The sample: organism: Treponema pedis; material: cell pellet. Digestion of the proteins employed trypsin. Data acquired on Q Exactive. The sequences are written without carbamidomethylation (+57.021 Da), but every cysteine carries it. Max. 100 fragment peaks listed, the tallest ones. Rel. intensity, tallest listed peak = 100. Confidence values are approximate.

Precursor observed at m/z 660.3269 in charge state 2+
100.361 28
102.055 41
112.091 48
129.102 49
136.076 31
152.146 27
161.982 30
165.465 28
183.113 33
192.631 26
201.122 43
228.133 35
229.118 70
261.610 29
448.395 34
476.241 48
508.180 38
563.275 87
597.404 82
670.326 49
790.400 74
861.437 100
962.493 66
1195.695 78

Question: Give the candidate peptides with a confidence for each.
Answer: LDETANLSETAR
Certainty: 99%
Other possibilities: nothing close

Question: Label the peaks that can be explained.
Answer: 102.055 (immonium E) | 201.122 (a2) | 228.133 (int NL) | 229.118 (b2) | 476.241 (y4) | 563.275 (y5) | 790.400 (y7) | 861.437 (y8) | 962.493 (y9)

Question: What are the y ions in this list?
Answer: y4, y5, y7, y8 and y9.